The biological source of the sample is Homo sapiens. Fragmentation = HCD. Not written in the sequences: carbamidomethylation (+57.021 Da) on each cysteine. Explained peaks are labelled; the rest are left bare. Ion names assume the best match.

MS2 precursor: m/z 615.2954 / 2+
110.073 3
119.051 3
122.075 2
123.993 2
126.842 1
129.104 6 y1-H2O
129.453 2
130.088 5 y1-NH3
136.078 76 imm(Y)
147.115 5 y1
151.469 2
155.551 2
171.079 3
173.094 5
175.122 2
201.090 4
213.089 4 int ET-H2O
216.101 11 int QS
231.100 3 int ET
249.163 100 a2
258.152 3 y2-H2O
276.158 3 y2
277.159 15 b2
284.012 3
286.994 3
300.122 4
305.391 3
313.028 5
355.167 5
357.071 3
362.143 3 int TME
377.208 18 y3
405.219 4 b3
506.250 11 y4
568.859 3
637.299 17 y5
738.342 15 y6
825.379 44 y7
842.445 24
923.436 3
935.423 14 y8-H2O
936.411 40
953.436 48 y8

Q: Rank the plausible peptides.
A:
1. YIQSTMETEK	high

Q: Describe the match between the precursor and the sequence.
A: m/z (calc) = 615.2896; error = +9.5 ppm.

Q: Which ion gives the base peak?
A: m/z 249.163 is assigned as a2, that is, the first 2 residues (YI), charge 1+, minus CO.

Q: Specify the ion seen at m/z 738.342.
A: The ion observed at m/z 738.342 is y6. It represents the last 6 residues (TMETEK), charge 1+.

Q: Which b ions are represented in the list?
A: b2 and b3.